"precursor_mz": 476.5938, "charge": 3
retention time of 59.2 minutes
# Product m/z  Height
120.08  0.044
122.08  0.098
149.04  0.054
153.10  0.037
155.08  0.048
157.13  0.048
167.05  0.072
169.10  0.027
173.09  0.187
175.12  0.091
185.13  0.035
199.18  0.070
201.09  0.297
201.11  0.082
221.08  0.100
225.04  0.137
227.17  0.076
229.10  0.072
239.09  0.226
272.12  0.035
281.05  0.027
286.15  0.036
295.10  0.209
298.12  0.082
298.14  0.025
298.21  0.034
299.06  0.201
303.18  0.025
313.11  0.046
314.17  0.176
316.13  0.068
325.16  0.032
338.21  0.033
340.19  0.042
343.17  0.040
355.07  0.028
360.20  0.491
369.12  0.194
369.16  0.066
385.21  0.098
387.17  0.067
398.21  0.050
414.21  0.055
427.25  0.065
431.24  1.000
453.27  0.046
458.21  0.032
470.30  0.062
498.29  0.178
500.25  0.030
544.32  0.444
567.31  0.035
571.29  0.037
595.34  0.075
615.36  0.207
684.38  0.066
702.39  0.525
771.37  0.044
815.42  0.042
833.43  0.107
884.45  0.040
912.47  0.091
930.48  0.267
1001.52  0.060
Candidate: AELLAPMSAIAGQR
Posterior probability: 99%
Modifications: none
Theoretical neutral mass: 1426.7602 Da
Protein's organism: Staphylococcus aureus
Measured neutral mass: 1426.760 Da
Assignments:
ion	m/z
int LA-CO	157.13
int AP	169.10
a2	173.09
y1	175.12
int LA	185.13
int LL-CO	199.18
b2	201.09
int PM-CO	201.11
int LL	227.17
int PM	229.10
y2-NH3	286.15
int PMS-H2O	298.12
int LLA	298.21
y2	303.18
b3	314.17
int PMS	316.13
y3-NH3	343.17
y3	360.20
int APMS	387.17
y4-NH3	414.21
b4	427.25
y4	431.24
a5	470.30
b5	498.29
int PMSAI	500.25
y5	544.32
int PMSAIA	571.29
b6	595.34
y6	615.36
y7-H2O	684.38
y7	702.39
y8-H2O	815.42
y8	833.43
b9	884.45
y9-H2O	912.47
y9	930.48
y10	1001.52

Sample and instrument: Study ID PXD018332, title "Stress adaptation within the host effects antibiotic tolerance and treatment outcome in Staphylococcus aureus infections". The biological source of the sample is Staphylococcus aureus. Protein cleavage by trypsin. The data come from Q Exactive.